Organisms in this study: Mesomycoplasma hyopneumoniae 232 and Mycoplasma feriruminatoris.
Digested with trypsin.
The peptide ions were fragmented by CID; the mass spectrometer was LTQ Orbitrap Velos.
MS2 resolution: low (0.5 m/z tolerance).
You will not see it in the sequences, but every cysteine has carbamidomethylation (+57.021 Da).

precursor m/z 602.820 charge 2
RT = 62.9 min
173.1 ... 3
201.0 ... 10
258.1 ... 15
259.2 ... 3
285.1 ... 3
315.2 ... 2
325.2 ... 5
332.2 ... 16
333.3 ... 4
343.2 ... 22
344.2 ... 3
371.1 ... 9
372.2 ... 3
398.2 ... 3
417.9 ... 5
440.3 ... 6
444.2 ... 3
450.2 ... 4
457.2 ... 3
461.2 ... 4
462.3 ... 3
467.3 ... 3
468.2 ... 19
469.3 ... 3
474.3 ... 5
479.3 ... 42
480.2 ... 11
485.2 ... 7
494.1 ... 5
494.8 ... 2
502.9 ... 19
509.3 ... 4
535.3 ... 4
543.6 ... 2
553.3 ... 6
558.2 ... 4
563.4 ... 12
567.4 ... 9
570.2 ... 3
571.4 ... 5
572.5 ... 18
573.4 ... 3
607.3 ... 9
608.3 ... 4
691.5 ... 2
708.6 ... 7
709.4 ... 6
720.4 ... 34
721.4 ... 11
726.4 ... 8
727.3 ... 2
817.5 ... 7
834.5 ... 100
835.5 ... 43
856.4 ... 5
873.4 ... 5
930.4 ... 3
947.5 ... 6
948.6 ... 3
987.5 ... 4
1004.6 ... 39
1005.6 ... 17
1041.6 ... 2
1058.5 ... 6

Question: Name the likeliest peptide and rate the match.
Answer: AEGINLQFGQK (prob. 0.99)

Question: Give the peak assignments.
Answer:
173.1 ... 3 a(2)
201.0 ... 10 b(2)
258.1 ... 15 b(3)
259.2 ... 3 unknown
285.1 ... 3 unknown
315.2 ... 2 y(3)-NH3
325.2 ... 5 unknown
332.2 ... 16 y(3)
333.3 ... 4 unknown
343.2 ... 22 a(4)
344.2 ... 3 unknown
371.1 ... 9 b(4)
372.2 ... 3 b(4) isotope
398.2 ... 3 unknown
417.9 ... 5 unknown
440.3 ... 6 unknown
444.2 ... 3 unknown
450.2 ... 4 unknown
457.2 ... 3 a(5)
461.2 ... 4 y(4)-H2O
462.3 ... 3 unknown
467.3 ... 3 b(5)-H2O
468.2 ... 19 b(5)-NH3
469.3 ... 3 b(5)-NH3 isotope
474.3 ... 5 y(8)^2
479.3 ... 42 y(4)
480.2 ... 11 y(4) isotope
485.2 ... 7 b(5)
494.1 ... 5 unknown
494.8 ... 2 unknown
502.9 ... 19 y(9)^2
509.3 ... 4 unknown
535.3 ... 4 unknown
543.6 ... 2 unknown
553.3 ... 6 unknown
558.2 ... 4 unknown
563.4 ... 12 unknown
567.4 ... 9 y(10)^2
570.2 ... 3 unknown
571.4 ... 5 unknown
572.5 ... 18 unknown
573.4 ... 3 unknown
607.3 ... 9 y(5)
608.3 ... 4 y(5) isotope
691.5 ... 2 unknown
708.6 ... 7 unknown
709.4 ... 6 unknown
720.4 ... 34 y(6)
721.4 ... 11 y(6) isotope
726.4 ... 8 b(7)
727.3 ... 2 b(7) isotope
817.5 ... 7 y(7)-NH3
834.5 ... 100 y(7)
835.5 ... 43 y(7) isotope
856.4 ... 5 b(8)-NH3
873.4 ... 5 b(8)
930.4 ... 3 b(9)
947.5 ... 6 y(8)
948.6 ... 3 y(8) isotope
987.5 ... 4 y(9)-NH3
1004.6 ... 39 y(9)
1005.6 ... 17 y(9) isotope
1041.6 ... 2 b(10)-NH3
1058.5 ... 6 b(10)

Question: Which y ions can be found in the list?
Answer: y3, y4, y5, y6, y7, y8, y9 and y10.

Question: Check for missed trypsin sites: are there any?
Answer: None were missed.

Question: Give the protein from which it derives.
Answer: NADH oxidase (NOxase) (nox, Q601A3, Mesomycoplasma hyopneumoniae), residues 203 to 213.